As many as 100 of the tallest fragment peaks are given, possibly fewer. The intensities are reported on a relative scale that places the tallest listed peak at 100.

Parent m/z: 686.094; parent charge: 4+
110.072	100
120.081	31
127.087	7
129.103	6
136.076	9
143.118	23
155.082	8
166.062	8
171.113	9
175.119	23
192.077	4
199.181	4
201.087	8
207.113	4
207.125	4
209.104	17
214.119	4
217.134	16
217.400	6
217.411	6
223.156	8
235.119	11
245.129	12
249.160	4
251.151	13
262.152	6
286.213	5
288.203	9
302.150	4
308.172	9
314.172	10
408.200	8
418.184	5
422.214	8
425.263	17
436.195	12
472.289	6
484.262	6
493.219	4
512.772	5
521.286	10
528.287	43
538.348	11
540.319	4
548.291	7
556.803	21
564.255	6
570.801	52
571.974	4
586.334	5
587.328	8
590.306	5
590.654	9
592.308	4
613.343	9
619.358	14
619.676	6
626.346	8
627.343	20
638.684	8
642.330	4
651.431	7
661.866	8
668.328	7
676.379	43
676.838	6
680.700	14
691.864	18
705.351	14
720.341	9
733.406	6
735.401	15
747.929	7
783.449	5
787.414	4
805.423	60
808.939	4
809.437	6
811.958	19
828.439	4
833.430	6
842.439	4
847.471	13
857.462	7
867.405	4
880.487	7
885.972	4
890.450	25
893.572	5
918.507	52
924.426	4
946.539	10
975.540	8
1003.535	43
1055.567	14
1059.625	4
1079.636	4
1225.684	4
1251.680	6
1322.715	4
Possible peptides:
1. AHVNVSM(ox)DTGPFFAGDADK(gg)LLHIR, 0.99
PTMs: oxidation on M7 and a diglycine remnant of ubiquitin on K19; Calculated mass: 2740.3391 Da; Matched intensity: 28%; Cleavages seen: 17 of 23; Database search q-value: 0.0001; Neutral mass: 2740.347 Da; Order not shown by the fragments: A1-H2, S6-T9, G15-D16, A17-D18
Interpreted peaks: 175.119: y1, 288.203: y2, 425.263: y3, 538.348: y4, 651.431: y5, 893.572: y6, 1079.636: y8, 540.319: y8++, 1251.680: y10, 626.346: y10++, 1322.715: y11, 661.866: y11++, 735.401: y12++, 808.939: y13++, 857.462: y14++, 571.974: y14+++, 885.972: y15++, 209.104: b2, 308.172: b3, 422.214: b4, 521.286: b5, 590.306: b6-H2O, 302.150: internal GPF, 110.072: imm. H, 120.081: imm. F, 809.437: y13++ isotope
Probable second peptide in the scan: SGGPHGAGVLGLHLEGPFISR, charge 3, m/z 686.70; its peaks: 262.152: y2, 436.195: b5, 493.219: b6, 564.255: b7, 619.358: y5, 676.379: y6, 720.341: b9, 805.423: y7, 833.430: b10, 890.450: b11, 918.507: y8, 1003.535: b12, 1055.567: y9

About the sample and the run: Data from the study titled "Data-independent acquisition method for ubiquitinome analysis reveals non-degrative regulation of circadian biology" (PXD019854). The biological material was derived from Homo sapiens. Sample conditions: strain: U2OS; material: cells; treatment: MG132 (proteasome inhibitor); dose: 10 µM; time: 4 h; medium: DMEM with 10% fetal bovine serum; extract: diGly (K-ε-GG) antibody enrichment; fraction: pool P1. Protein digestion was performed with trypsin. The instrument in this experiment was Q Exactive; ions were fragmented by HCD.